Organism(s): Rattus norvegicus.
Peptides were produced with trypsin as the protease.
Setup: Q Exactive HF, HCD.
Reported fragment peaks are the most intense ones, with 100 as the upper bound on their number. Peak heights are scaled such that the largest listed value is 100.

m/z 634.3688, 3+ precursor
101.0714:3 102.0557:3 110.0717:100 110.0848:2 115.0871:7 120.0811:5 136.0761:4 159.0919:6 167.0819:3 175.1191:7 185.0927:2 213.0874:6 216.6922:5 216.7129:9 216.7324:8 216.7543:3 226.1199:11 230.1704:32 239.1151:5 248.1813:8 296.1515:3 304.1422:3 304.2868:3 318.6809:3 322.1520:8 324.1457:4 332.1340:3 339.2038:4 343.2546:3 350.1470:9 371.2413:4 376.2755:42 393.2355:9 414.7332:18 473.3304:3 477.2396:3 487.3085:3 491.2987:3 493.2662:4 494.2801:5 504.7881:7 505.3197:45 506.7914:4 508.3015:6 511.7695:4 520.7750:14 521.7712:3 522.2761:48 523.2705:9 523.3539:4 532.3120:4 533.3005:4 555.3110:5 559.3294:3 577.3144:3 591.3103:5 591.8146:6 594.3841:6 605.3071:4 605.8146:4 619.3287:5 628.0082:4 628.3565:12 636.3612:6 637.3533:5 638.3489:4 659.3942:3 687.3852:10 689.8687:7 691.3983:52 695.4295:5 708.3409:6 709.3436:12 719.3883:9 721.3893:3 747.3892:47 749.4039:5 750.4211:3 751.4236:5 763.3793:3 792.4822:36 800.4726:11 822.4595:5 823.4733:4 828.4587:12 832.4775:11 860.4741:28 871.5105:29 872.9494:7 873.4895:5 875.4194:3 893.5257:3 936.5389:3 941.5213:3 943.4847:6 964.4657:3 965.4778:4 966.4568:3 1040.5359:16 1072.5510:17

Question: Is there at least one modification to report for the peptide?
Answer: Yes, namely a TMT 6/10/11-plex tag on the N-terminus and a TMT 6/10/11-plex tag on K13.

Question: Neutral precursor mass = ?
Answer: Taking the proton mass 1.00728 off the m/z and then multiplying by 3 gives 1900.085 Da.

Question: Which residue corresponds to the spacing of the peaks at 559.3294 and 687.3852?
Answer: A difference of 128.0558 is observed; it matches glutamine (Q), residue mass 128.0586.

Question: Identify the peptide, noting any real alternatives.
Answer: [+229.1629]-LSEQLAHTPTAFK[+229.1629]
Match confidence: 0.99

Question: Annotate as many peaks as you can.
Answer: y1 (376.2755) | y3 (594.3841) | y4 (695.4295) | y5 (792.4822) | y6 (893.5257) | b1 (343.2546) | b3 (559.3294) | b4 (687.3852) | b5 (800.4726) | b6 (871.5105) | b7(2+) (504.7881) | b8(2+) (555.3110) | y7-18(2+) (506.7914) | a4 (659.3942) | imm(Q) (101.0714) | imm(E) (102.0557) | imm(H) (110.0717) | imm(F) (120.0811) | cleaved tag (230.1704)

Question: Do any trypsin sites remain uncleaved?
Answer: None were missed.

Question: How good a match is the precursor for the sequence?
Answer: Calculated m/z: 634.3681; error: +1.1 ppm.

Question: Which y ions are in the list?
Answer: y1, y3, y4, y5 and y6.